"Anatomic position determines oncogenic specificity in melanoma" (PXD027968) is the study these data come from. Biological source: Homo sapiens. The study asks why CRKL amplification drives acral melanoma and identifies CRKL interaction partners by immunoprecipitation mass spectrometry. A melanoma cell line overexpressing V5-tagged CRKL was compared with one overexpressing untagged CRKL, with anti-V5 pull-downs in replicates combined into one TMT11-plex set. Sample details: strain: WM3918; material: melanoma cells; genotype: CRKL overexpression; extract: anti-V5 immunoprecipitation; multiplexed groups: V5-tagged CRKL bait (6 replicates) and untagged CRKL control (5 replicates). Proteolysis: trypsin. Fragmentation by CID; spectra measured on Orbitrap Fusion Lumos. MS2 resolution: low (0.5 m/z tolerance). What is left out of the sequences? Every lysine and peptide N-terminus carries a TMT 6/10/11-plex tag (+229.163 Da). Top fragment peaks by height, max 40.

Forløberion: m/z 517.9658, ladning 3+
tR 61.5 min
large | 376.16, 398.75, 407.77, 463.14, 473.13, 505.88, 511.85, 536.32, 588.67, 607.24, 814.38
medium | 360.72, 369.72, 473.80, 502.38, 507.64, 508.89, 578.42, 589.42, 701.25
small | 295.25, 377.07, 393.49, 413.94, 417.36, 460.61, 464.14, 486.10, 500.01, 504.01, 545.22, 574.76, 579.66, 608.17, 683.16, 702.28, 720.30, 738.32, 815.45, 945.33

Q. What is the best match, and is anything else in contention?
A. EAVATIMSGSK [99%]

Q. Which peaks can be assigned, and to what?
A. {"360.72": "y5-H2O++", "369.72": "y5++", "376.16": "y1", "377.07": "y1 isotope", "398.75": "b6-H2O++", "407.77": "b6++", "417.36": "y6-H2O++", "463.14": "y2", "473.13": "b7++", "507.64": "b8-H2O++", "511.85": "precursor-H2O+++", "536.32": "b9-H2O++", "545.22": "b9++", "588.67": "b10++", "607.24": "y4", "608.17": "y4 isotope", "701.25": "b5", "702.28": "b5 isotope", "720.30": "y5-H2O", "738.32": "y5", "814.38": "b6", "815.45": "b6 isotope", "945.33": "b7"}

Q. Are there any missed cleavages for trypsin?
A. The peptide contains none.

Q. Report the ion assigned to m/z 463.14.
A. The ion y2 accounts for m/z 463.14: the last 2 residues (SK), charge 1+.

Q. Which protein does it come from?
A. Protein regulator of cytokinesis 1 (PRC1, O43663), residues 258 to 268.

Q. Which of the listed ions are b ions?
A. b5, b6, b7, b9 and b10.